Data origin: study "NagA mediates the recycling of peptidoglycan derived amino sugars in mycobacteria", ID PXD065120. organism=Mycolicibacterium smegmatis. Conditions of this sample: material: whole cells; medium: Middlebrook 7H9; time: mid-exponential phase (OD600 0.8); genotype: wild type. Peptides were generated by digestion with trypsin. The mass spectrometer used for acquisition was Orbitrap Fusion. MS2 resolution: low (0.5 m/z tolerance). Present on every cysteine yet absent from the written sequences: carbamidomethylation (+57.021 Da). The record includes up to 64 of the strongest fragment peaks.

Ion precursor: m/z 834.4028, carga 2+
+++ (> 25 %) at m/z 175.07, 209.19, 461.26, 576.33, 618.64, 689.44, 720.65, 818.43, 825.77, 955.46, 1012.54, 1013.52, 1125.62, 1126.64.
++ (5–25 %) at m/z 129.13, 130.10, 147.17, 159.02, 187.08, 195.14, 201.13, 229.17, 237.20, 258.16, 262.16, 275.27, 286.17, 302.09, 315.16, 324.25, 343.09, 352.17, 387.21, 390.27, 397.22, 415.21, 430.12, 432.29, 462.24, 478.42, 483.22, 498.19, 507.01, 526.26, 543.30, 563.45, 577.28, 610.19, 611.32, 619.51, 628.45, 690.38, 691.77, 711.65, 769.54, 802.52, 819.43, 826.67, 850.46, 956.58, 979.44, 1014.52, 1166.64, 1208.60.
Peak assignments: 175.07 is y1, 262.16 is y2, 390.27 is y3, 461.26 is y4, 576.33 is y5, 689.44 is y6, 818.43 is y7, 955.46 is y8, 478.42 is y8++, 1012.54 is y9, 507.01 is y9++, 1125.62 is y10, 563.45 is y10++, 720.65 is y13++, 229.17 is b2, 286.17 is b3, 415.21 is b4, 543.30 is b5, 850.46 is b8, 979.44 is b9, 397.22 is b4-H2O, 526.26 is b5-NH3, 201.13 is a2, 258.16 is a3, 387.21 is a4, 628.45 is a6, 462.24 is y4 isotope, 577.28 is y5 isotope, 690.38 is y6 isotope, 819.43 is y7 isotope, 956.58 is y8 isotope, 1013.52 is y9 isotope, 1126.64 is y10 isotope
Peptide call: LDGEQLGHEIDAQSR
Assignment confidence: high
Formula: C68H110N22O27
Precursor error: -0.0 ppm
Matched intensity: 66%
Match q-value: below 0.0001
Protein: mannose-6-phosphate isomerase (manA, I7G517)
Protein positions: 337-351
Stretches of unproven order: L1-D2